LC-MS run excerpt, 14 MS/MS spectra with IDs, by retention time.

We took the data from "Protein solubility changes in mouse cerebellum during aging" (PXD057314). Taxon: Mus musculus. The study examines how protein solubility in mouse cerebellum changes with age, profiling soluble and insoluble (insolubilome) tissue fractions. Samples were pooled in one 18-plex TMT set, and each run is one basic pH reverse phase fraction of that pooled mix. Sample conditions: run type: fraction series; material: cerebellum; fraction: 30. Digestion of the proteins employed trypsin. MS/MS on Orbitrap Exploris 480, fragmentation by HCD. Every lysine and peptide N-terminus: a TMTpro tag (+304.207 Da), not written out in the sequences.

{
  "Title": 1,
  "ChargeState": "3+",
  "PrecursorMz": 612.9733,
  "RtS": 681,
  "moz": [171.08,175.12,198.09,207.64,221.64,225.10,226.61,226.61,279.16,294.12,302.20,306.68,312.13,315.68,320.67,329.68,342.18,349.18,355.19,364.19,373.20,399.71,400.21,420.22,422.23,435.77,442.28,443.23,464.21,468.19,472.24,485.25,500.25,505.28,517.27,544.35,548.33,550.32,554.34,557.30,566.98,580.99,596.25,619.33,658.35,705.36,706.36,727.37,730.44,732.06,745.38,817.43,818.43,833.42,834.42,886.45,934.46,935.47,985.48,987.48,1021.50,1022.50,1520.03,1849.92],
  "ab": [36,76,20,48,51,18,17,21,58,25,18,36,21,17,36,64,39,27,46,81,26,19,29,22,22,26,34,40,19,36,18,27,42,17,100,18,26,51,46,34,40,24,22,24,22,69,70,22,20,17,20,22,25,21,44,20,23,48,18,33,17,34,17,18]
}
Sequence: HDTSASTQSTPASSR [confident]
Formula: C67[13C]7H122N22[15N]2O30
Calculated mass: 1835.8934 Da
Explained intensity: 43%
Cleavages seen: 12 of 14
Observed mass: 1835.898 Da
Stretches of unproven order: S9-T10
What each peak is:
m/z 175.12: y1
m/z 349.18: y3
m/z 420.22: y4
m/z 517.27: y5
m/z 705.36: y7
m/z 833.42: y8
m/z 934.46: y9
m/z 1021.50: y10
m/z 442.28: b1
m/z 221.64: b1 2+
m/z 557.30: b2
m/z 279.16: b2 2+
m/z 658.35: b3
m/z 329.68: b3 2+
m/z 745.38: b4
m/z 373.20: b4 2+
m/z 500.25: y5-NH3
m/z 320.67: b3-H2O 2+
m/z 727.37: b4-H2O
m/z 364.19: b4-H2O 2+
m/z 399.71: b5-H2O 2+
m/z 443.23: b6-H2O 2+

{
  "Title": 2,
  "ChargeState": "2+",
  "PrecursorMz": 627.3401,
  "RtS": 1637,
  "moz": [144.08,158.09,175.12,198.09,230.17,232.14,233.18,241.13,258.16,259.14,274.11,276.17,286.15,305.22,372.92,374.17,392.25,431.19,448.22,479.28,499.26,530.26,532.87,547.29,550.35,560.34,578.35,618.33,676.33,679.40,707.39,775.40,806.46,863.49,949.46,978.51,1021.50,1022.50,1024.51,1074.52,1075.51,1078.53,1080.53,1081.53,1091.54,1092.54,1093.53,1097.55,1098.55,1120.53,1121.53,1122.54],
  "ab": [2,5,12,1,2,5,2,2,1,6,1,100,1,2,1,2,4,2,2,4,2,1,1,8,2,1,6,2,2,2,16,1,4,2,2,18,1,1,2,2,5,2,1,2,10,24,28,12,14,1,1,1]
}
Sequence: SSVEVGDTR [confident]
Formula: C45[13C]7H89N13[15N]2O20
Calculated mass: 1252.6584 Da
Explained intensity: 62%
Cleavages seen: 8 of 8
Observed mass: 1252.666 Da
Stretches of unproven order: none
What each peak is:
m/z 175.12: y1
m/z 276.17: y2
m/z 448.22: y4
m/z 547.29: y5
m/z 676.33: y6
m/z 775.40: y7
m/z 392.25: b1
m/z 479.28: b2
m/z 578.35: b3
m/z 707.39: b4
m/z 806.46: b5
m/z 863.49: b6
m/z 978.51: b7
m/z 158.09: y1-NH3
m/z 258.16: y2-H2O
m/z 259.14: y2-NH3
m/z 374.17: y3-NH3
m/z 431.19: y4-NH3
m/z 530.26: y5-NH3
m/z 560.34: b3-H2O
m/z 550.35: a3
m/z 679.40: a4
m/z 618.33: precursor-H2O 2+
m/z 274.11: int. GDT
m/z 305.22: cleaved tag

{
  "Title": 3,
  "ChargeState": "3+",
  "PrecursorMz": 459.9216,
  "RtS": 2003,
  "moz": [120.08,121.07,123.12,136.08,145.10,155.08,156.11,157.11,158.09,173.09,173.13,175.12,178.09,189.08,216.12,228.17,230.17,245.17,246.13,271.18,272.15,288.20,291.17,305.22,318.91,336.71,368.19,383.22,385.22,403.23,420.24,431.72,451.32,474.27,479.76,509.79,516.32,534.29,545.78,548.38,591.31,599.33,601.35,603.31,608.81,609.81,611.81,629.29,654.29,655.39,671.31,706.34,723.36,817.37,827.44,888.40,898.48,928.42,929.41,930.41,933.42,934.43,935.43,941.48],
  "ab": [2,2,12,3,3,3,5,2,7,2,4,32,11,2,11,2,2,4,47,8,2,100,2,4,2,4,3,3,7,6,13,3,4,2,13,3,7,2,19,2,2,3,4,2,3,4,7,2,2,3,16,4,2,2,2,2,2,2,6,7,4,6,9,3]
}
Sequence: DNGDRIDLR [confident]
Formula: C50[13C]7H97N17[15N]2O20
Calculated mass: 1376.7333 Da
Explained intensity: 52%
Cleavages seen: 8 of 8
Observed mass: 1376.743 Da
Stretches of unproven order: none
What each peak is:
m/z 175.12: y1
m/z 288.20: y2
m/z 403.23: y3
m/z 516.32: y4
m/z 336.71: y5 2+
m/z 479.76: y8 2+
m/z 420.24: b1
m/z 534.29: b2
m/z 591.31: b3
m/z 706.34: b4
m/z 431.72: b5 2+
m/z 545.78: b7 2+
m/z 157.11: y1-H2O
m/z 158.09: y1-NH3
m/z 271.18: y2-NH3
m/z 385.22: y3-H2O
m/z 655.39: y5-NH3
m/z 827.44: y7-NH3
m/z 941.48: y8-NH3
m/z 305.22: cleaved tag

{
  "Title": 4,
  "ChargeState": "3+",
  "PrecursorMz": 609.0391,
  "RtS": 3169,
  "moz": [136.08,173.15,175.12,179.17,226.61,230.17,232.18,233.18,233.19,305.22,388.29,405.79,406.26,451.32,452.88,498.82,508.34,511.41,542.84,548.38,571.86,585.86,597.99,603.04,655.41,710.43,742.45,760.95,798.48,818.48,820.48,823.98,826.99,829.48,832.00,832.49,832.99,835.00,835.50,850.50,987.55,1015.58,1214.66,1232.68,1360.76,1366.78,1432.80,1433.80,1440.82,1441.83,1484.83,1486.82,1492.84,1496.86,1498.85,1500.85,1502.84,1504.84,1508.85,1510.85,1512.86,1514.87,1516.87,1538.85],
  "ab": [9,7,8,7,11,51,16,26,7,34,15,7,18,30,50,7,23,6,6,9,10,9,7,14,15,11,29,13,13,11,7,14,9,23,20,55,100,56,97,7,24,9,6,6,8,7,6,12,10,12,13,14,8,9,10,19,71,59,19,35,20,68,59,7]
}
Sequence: TKGTSSFGK [probable]
Formula: C63[13C]21H140N14[15N]6O23
Calculated mass: 1824.0927 Da
Explained intensity: 17%
Cleavages seen: 7 of 8
Observed mass: 1824.095 Da
Stretches of unproven order: G3-T4
What each peak is:
m/z 451.32: y1
m/z 508.34: y2
m/z 655.41: y3
m/z 742.45: y4
m/z 829.48: y5
m/z 987.55: y7
m/z 710.43: y8 2+
m/z 406.26: b1
m/z 498.82: b4 2+
m/z 585.86: b6 2+
m/z 603.04: precursor-H2O 3+
m/z 305.22: cleaved tag

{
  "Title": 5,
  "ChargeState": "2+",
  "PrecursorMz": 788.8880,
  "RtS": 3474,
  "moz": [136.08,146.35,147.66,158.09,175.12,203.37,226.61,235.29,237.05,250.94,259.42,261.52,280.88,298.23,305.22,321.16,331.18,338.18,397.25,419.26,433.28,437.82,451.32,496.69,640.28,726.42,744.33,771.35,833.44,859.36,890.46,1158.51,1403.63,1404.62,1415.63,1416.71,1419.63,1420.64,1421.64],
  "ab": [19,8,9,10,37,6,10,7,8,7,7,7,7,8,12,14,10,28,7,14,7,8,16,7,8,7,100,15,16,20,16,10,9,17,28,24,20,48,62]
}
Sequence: NGLEDGYGEYR [confident]
Formula: C62[13C]7H102N16[15N]2O24
Calculated mass: 1575.7490 Da
Explained intensity: 44%
Cleavages seen: 6 of 10
Observed mass: 1575.761 Da
Stretches of unproven order: G2-E4, Y7-E9
What each peak is:
m/z 175.12: y1
m/z 338.18: y2
m/z 744.33: y6
m/z 859.36: y7
m/z 1158.51: y10
m/z 419.26: b1
m/z 833.44: b5
m/z 890.46: b6
m/z 158.09: y1-NH3
m/z 321.16: y2-NH3
m/z 136.08: Imm-Y
m/z 305.22: cleaved tag

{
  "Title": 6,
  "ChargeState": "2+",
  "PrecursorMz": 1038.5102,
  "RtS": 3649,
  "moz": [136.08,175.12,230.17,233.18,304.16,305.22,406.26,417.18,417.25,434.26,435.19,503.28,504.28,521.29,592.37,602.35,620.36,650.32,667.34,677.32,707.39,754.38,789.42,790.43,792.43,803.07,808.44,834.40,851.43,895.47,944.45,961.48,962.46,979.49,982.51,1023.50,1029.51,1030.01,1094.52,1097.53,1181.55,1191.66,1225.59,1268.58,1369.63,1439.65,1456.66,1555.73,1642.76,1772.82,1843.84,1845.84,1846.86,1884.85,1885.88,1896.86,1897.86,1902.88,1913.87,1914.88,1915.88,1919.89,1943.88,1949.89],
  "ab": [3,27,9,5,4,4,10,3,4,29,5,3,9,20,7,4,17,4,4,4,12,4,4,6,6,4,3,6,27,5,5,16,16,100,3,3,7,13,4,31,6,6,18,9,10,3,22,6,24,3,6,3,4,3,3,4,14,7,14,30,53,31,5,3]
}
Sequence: ESVSTSSDQPSYSLER [confident]
Formula: C80[13C]7H139N21[15N]2O35
Calculated mass: 2074.9979 Da
Explained intensity: 69%
Cleavages seen: 15 of 15
Observed mass: 2075.006 Da
Stretches of unproven order: none
What each peak is:
m/z 175.12: y1
m/z 304.16: y2
m/z 417.25: y3
m/z 504.28: y4
m/z 667.34: y5
m/z 754.38: y6
m/z 851.43: y7
m/z 979.49: y8
m/z 1094.52: y9
m/z 1181.55: y10
m/z 1268.58: y11
m/z 1369.63: y12
m/z 1456.66: y13
m/z 1555.73: y14
m/z 1642.76: y15
m/z 434.26: b1
m/z 521.29: b2
m/z 620.36: b3
m/z 707.39: b4
m/z 808.44: b5
m/z 895.47: b6
m/z 982.51: b7
m/z 1097.53: b8
m/z 1225.59: b9
m/z 650.32: y5-NH3
m/z 834.40: y7-NH3
m/z 961.48: y8-H2O
m/z 962.46: y8-NH3
m/z 503.28: b2-H2O
m/z 602.35: b3-H2O
m/z 790.43: b5-H2O
m/z 406.26: a1
m/z 592.37: a3
m/z 1029.51: precursor-H2O 2+
m/z 1030.01: precursor-NH3 2+
m/z 435.19: int. PSYS
m/z 677.32: int. PSYSLE
m/z 136.08: Imm-Y
m/z 305.22: cleaved tag

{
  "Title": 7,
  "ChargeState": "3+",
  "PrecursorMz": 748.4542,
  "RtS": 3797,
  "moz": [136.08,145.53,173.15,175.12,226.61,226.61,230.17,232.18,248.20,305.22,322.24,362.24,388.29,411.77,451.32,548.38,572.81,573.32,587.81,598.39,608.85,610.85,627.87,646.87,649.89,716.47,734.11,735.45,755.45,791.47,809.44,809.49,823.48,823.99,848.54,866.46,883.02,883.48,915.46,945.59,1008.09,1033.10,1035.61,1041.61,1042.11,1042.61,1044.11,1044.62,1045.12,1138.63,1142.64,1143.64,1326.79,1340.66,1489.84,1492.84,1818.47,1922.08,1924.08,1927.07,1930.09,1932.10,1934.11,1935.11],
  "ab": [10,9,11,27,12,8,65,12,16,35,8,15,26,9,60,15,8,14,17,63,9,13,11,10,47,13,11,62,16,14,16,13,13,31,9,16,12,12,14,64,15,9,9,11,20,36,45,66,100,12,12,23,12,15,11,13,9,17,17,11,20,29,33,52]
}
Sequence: GTGSTTGKPLHFK [confident]
Formula: C83[13C]21H170N20[15N]6O27
Calculated mass: 2242.3255 Da
Explained intensity: 28%
Cleavages seen: 8 of 12
Observed mass: 2242.341 Da
Stretches of unproven order: T2-T6
What each peak is:
m/z 451.32: y1
m/z 598.39: y2
m/z 735.45: y3
m/z 848.54: y4
m/z 945.59: y5
m/z 362.24: b1
m/z 809.44: b6
m/z 866.46: b7
m/z 649.89: b8 2+
m/z 823.48: b11 2+
m/z 305.22: cleaved tag

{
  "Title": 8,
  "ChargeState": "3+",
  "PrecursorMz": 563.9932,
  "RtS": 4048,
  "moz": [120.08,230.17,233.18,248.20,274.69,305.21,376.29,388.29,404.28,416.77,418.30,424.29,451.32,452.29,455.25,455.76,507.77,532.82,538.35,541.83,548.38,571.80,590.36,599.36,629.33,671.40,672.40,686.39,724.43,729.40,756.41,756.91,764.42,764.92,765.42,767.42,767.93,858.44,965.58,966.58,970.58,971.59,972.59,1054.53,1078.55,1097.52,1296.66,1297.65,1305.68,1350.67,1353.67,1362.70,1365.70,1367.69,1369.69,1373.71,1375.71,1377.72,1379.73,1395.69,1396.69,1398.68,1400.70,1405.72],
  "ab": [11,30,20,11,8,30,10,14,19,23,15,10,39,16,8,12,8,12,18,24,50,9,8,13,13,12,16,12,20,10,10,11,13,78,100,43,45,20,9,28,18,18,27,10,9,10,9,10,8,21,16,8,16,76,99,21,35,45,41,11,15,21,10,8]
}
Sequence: FFSGDRGAPK [confident]
Formula: C65[13C]14H122N16[15N]4O20
Calculated mass: 1688.9495 Da
Explained intensity: 18%
Cleavages seen: 7 of 9
Observed mass: 1688.958 Da
Stretches of unproven order: G4-D5, G7-A8
What each peak is:
m/z 451.32: y1
m/z 548.38: y2
m/z 274.69: y2 2+
m/z 416.77: y5 2+
m/z 452.29: b1
m/z 599.36: b2
m/z 686.39: b3
m/z 858.44: b5
m/z 507.77: b6 2+
m/z 571.80: b8 2+
m/z 1054.53: b7-NH3
m/z 424.29: a1
m/z 120.08: Imm-F
m/z 305.21: cleaved tag

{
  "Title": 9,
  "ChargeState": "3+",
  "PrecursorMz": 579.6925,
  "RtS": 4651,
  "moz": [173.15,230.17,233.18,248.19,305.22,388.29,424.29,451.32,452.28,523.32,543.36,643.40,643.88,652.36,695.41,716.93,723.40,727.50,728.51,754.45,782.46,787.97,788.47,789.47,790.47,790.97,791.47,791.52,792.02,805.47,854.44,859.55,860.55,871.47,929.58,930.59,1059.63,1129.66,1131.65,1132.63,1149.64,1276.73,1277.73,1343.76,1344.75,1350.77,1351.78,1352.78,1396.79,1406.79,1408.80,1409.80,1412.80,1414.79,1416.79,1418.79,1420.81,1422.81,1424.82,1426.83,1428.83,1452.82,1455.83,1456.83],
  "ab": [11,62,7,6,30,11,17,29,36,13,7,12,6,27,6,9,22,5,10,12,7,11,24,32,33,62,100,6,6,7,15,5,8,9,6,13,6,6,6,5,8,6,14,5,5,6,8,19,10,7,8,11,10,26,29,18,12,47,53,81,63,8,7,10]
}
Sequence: FAEAMKK [confident]
Formula: C61[13C]21H136N12[15N]6O19S
Calculated mass: 1736.0476 Da
Explained intensity: 19%
Cleavages seen: 6 of 6
Observed mass: 1736.056 Da
Stretches of unproven order: none
What each peak is:
m/z 451.32: y1
m/z 543.36: y4 2+
m/z 643.40: y6 2+
m/z 452.28: b1
m/z 523.32: b2
m/z 652.36: b3
m/z 723.40: b4
m/z 854.44: b5
m/z 643.88: b6 2+
m/z 424.29: a1
m/z 695.41: a4
m/z 305.22: cleaved tag

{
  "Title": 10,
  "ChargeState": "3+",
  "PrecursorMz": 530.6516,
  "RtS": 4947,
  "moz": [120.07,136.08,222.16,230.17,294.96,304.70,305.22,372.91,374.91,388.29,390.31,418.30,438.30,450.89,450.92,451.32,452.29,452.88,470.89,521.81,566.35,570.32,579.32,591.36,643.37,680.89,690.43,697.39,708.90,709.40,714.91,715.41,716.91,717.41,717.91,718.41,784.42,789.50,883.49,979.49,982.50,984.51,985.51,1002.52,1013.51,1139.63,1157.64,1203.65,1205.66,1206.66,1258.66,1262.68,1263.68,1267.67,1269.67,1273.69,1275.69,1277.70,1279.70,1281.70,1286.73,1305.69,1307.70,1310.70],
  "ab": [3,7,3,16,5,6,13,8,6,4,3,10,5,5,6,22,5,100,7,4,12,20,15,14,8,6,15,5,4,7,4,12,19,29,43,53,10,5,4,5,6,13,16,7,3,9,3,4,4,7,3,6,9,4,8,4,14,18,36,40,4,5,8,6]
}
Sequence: FRVVSMDK [confident]
Formula: C59[13C]14H122N14[15N]4O18S
Calculated mass: 1588.9256 Da
Explained intensity: 18%
Cleavages seen: 7 of 7
Observed mass: 1588.933 Da
Stretches of unproven order: none
What each peak is:
m/z 451.32: y1
m/z 566.35: y2
m/z 697.39: y3
m/z 784.42: y4
m/z 883.49: y5
m/z 452.29: b1
m/z 304.70: b2 2+
m/z 1139.63: b7
m/z 570.32: b7 2+
m/z 591.36: b2-NH3
m/z 690.43: b3-NH3
m/z 789.50: b4-NH3
m/z 305.22: cleaved tag

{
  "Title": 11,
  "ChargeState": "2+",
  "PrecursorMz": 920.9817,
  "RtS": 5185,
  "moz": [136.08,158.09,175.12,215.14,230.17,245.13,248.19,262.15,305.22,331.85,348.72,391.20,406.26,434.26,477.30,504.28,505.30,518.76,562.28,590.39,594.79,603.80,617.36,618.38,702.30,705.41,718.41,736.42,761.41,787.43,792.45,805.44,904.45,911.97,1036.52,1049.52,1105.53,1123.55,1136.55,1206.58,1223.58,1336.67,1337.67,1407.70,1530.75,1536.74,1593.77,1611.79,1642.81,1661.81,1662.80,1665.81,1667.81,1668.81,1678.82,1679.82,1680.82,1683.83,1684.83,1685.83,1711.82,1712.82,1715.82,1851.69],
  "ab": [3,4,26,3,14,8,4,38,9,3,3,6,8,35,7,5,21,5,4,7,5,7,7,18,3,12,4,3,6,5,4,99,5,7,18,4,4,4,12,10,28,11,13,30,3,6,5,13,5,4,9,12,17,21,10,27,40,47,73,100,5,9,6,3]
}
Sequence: EALSSEDSTLLESR [confident]
Formula: C70[13C]7H130N18[15N]2O31
Calculated mass: 1839.9386 Da
Explained intensity: 49%
Cleavages seen: 12 of 13
Observed mass: 1839.949 Da
Stretches of unproven order: E6-D7
What each peak is:
m/z 175.12: y1
m/z 262.15: y2
m/z 391.20: y3
m/z 504.28: y4
m/z 617.36: y5
m/z 718.41: y6
m/z 805.44: y7
m/z 1049.52: y9
m/z 1136.55: y10
m/z 1223.58: y11
m/z 1336.67: y12
m/z 1407.70: y13
m/z 434.26: b1
m/z 505.30: b2
m/z 618.38: b3
m/z 705.41: b4
m/z 792.45: b5
m/z 1036.52: b7
m/z 1123.55: b8
m/z 158.09: y1-NH3
m/z 245.13: y2-NH3
m/z 787.43: y7-H2O
m/z 1105.53: b8-H2O
m/z 1206.58: b9-H2O
m/z 406.26: a1
m/z 477.30: a2
m/z 590.39: a3
m/z 911.97: precursor-H2O 2+
m/z 215.14: int. TL
m/z 305.22: cleaved tag
m/z 1337.67: y12 isotope

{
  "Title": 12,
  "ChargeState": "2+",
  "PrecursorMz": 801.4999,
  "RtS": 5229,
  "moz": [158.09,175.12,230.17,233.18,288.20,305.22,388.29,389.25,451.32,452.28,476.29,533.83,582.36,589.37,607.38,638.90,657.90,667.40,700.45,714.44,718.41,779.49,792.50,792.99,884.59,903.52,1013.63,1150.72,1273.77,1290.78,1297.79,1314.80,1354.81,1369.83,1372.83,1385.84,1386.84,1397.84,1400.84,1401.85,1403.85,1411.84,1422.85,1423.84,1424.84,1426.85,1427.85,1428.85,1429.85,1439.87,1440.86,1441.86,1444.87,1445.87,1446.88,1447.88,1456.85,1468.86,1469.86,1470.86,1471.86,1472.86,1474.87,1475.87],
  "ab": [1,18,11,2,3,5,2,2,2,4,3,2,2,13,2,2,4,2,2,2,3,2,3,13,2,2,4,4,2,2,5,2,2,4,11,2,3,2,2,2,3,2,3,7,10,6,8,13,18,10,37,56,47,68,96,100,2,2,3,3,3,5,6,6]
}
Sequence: FKELSTLR [probable]
Formula: C61[13C]14H126N14[15N]4O19
Calculated mass: 1600.9798 Da
Explained intensity: 13%
Cleavages seen: 7 of 7
Observed mass: 1600.985 Da
Stretches of unproven order: none
What each peak is:
m/z 175.12: y1
m/z 288.20: y2
m/z 389.25: y3
m/z 476.29: y4
m/z 589.37: y5
m/z 718.41: y6
m/z 1150.72: y7
m/z 452.28: b1
m/z 884.59: b2
m/z 1013.63: b3
m/z 607.38: b5 2+
m/z 1314.80: b6
m/z 657.90: b6 2+
m/z 714.44: b7 2+
m/z 158.09: y1-NH3
m/z 792.50: precursor-H2O 2+
m/z 792.99: precursor-NH3 2+
m/z 305.22: cleaved tag

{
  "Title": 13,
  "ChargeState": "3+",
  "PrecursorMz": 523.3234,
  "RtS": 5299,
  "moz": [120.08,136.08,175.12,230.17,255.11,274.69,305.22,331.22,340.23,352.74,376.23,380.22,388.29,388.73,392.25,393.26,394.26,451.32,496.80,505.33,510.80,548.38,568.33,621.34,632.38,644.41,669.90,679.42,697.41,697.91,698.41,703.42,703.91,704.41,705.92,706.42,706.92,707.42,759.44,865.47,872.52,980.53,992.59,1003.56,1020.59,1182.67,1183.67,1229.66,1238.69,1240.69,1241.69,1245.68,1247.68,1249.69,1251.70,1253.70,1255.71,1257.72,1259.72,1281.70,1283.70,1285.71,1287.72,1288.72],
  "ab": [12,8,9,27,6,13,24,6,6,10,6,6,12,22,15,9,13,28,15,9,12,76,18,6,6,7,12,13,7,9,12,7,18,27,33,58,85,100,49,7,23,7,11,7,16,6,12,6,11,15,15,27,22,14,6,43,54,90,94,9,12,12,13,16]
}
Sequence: SIRDLMPK [probable]
Formula: C57[13C]14H124N14[15N]4O18S
Calculated mass: 1566.9413 Da
Explained intensity: 25%
Cleavages seen: 7 of 7
Observed mass: 1566.948 Da
Stretches of unproven order: none
What each peak is:
m/z 451.32: y1
m/z 548.38: y2
m/z 274.69: y2 2+
m/z 679.42: y3
m/z 392.25: b1
m/z 505.33: b2
m/z 331.22: b3 2+
m/z 388.73: b4 2+
m/z 1020.59: b6
m/z 510.80: b6 2+
m/z 644.41: b3-NH3
m/z 759.44: b4-NH3
m/z 380.22: b4-NH3 2+
m/z 872.52: b5-NH3
m/z 1003.56: b6-NH3
m/z 992.59: a6
m/z 305.22: cleaved tag

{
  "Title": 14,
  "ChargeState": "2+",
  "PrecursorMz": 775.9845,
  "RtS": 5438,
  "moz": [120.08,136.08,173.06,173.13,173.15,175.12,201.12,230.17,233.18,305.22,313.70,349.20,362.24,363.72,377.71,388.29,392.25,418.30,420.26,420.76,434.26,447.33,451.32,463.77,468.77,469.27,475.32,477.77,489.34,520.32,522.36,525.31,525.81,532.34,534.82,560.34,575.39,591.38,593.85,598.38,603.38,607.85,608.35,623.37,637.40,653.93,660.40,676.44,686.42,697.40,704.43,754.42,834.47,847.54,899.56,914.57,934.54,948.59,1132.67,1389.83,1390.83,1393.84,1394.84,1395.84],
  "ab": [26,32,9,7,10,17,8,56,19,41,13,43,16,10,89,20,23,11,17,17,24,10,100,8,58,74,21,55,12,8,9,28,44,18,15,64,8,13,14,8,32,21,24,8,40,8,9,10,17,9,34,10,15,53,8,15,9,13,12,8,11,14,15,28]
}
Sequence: GLQTPIWK [confident]
Formula: C61[13C]14H121N13[15N]4O17
Calculated mass: 1549.9477 Da
Explained intensity: 27%
Cleavages seen: 6 of 7
Observed mass: 1549.954 Da
Stretches of unproven order: P5-I6
What each peak is:
m/z 451.32: y1
m/z 637.40: y2
m/z 847.54: y4
m/z 948.59: y5
m/z 362.24: b1
m/z 475.32: b2
m/z 603.38: b3
m/z 704.43: b4
m/z 914.57: b6
m/z 686.42: b4-H2O
m/z 447.33: a2
m/z 575.39: a3
m/z 676.44: a4
m/z 305.22: cleaved tag